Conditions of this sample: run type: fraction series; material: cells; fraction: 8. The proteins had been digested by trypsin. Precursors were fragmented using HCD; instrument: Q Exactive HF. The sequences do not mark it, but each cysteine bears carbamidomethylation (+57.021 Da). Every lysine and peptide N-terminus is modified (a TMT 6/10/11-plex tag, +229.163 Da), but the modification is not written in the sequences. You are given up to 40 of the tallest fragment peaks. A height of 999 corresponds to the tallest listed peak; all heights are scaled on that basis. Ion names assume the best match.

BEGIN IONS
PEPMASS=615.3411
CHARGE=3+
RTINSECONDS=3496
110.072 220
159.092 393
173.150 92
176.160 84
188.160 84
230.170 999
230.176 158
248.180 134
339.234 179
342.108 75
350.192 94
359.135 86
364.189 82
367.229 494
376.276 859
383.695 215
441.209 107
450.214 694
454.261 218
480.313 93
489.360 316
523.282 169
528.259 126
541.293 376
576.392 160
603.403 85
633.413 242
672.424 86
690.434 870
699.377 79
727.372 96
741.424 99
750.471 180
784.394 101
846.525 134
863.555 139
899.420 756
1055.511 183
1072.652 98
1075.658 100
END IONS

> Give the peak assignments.
- cleaved tag, 230.170
- y5, 690.434
- y1, 376.276
- b6, 899.420
- b6++, 450.214
- b1, 367.229
- imm W, 159.092
- b3, 541.293
- y2, 489.360
- y4, 633.413
- imm H, 110.072
- b2, 454.261
- b5-H2O++, 383.695
- b8, 1055.511
- a1, 339.234
- b3-H2O, 523.282
- y3, 576.392
- y7, 846.525
- b8++, 528.259
- b6-H2O++, 441.209
- b5, 784.394
- b4, 727.372
- internal WGD, 359.135
- y5-H2O, 672.424
- b4++, 364.189
- a4, 699.377

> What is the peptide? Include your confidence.
HSSWGDVGVGGSLK
ID confidence: 0.99

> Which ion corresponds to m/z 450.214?
m/z 450.214 is identified as b6++, representing the first 6 residues (HSSWGD), charge 2+.

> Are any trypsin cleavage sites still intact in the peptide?
Zero.